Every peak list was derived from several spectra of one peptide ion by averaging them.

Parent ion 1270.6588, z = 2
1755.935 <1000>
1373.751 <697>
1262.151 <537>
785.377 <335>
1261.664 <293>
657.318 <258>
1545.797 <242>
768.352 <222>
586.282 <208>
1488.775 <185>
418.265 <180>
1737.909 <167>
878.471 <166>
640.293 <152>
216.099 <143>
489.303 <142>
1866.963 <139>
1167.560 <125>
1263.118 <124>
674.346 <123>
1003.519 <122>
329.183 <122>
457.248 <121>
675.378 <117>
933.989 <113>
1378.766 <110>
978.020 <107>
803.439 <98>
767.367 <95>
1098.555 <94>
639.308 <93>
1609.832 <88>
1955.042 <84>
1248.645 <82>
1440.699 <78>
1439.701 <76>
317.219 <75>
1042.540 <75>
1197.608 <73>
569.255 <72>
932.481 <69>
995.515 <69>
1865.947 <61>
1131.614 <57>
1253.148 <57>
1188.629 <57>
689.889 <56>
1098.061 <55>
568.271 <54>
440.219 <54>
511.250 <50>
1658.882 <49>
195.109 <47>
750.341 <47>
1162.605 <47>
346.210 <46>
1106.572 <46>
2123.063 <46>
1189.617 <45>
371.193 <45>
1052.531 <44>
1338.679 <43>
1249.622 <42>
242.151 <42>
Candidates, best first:
- TNLQEAQPLGNGK[+58.0055]KAEQWATGLK - near certain
Modified residues: carboxymethylation on K13
Molecular formula: C110H178N32O37
Calculated monoisotopic mass: 2539.3031 Da
Share of listed intensity explained: 73%
From protein: Outer membrane porin F (ompF, P02931)
Location: 219-241
Species: Escherichia coli
Order taken from the database: T1-N2, N11-K13, G21-L22
Fragment matches: 1755.94: y16, 1262.15: precursor-17^2+, 785.38: b7, 1261.66: precursor-18^2+, 657.32: b6, 1545.80: y14, 768.35: b7-17, 586.28: b5, 1488.78: y13, 418.27: y4, 878.47: y16^2+, 640.29: b6-17, 216.10: b2, 489.30: y5, 1866.96: y17-17, 1003.52: y9, 329.18: b3, 675.38: y6, 933.99: y17-17^2+, 978.02: y18^2+, 803.44: y7, 767.37: b7-18, 1098.56: y20-17^2+ isotope, 639.31: b6-18, 1955.04: y18, 317.22: y3, 1042.54: y19^2+, 1197.61: b22^2+, 569.26: b5-17, 932.48: y8, 995.52: b9, 1865.95: b17, 1131.61: y10, 1098.06: y20-17^2+, 568.27: b5-18, 440.22: b4-17, 1658.88: y15, 1106.57: y20^2+, 2123.06: b19, 371.19: internal LQE, 1052.53: b10, 242.15: internal LQ

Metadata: The sample was prepared from Escherichia coli. How were the ions fragmented? By HCD.